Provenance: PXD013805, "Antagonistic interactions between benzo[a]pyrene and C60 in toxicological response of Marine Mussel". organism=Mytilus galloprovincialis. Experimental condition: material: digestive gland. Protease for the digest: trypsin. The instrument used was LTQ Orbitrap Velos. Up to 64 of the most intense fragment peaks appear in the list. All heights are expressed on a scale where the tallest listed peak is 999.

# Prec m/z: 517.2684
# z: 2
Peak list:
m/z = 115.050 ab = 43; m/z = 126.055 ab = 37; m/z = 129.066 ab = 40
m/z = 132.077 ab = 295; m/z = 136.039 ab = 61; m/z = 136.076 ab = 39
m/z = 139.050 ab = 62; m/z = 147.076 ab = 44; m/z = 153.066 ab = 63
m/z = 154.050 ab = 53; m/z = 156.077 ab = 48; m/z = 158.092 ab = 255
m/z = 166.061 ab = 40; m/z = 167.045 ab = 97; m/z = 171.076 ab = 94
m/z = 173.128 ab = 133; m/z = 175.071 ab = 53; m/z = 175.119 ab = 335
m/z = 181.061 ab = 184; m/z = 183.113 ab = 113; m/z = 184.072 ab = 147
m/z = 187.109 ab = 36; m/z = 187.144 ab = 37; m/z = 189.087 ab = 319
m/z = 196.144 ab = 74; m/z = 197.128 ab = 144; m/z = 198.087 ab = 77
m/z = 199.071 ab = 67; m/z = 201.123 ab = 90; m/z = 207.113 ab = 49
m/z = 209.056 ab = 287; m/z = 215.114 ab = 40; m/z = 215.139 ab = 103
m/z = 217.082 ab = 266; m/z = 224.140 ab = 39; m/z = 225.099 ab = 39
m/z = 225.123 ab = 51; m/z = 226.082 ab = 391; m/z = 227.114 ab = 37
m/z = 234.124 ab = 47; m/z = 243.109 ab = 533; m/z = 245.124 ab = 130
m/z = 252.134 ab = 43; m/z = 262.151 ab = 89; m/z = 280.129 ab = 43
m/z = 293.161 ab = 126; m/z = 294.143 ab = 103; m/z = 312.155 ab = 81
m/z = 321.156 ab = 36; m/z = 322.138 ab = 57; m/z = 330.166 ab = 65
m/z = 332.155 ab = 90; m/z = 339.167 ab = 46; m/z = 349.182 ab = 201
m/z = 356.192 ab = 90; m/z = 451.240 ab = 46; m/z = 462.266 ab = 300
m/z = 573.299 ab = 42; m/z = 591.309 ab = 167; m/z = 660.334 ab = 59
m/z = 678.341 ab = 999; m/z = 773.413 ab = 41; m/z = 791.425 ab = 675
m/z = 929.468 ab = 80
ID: NQISELSSR
Confidence: 99%
PTMs: none
Elemental formula: C41H72N14O17
Calculated mass: 1032.5200 Da
Mass error: +2.2 ppm
Intensity explained: 68%
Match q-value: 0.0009
Protein match: Mitochondria-eating protein C-terminal domain-containing protein (MGAL_10B048980, A0A8B6BW48)
Location: 341-349
Neutral mass: 1032.522 Da
Order taken from the database: N1-Q2
Identified fragments:
| m/z | ion |
|---|---|
| 175.12 | y1 |
| 262.15 | y2 |
| 349.18 | y3 |
| 462.27 | y4 |
| 591.31 | y5 |
| 678.34 | y6 |
| 791.43 | y7 |
| 243.11 | b2 |
| 356.19 | b3 |
| 158.09 | y1-17 |
| 245.12 | y2-17 |
| 332.16 | y3-17 |
| 573.30 | y5-18 |
| 660.33 | y6-18 |
| 773.41 | y7-18 |
| 451.24 | y8-18(2+) |
| 225.10 | b2-18 |
| 226.08 | b2-17 |
| 339.17 | b3-17 |
| 215.11 | a2 |
| 147.08 | int SS-28 |
| 173.13 | int IS-28 |
| 175.07 | int SS |
| 183.11 | int IS-18 |
| 189.09 | int SE-28 |
| 199.07 | int SE-18 |
| 201.12 | int IS |
| 217.08 | int SE |
| 312.16 | int ISE-18 |
| 330.17 | int ISE |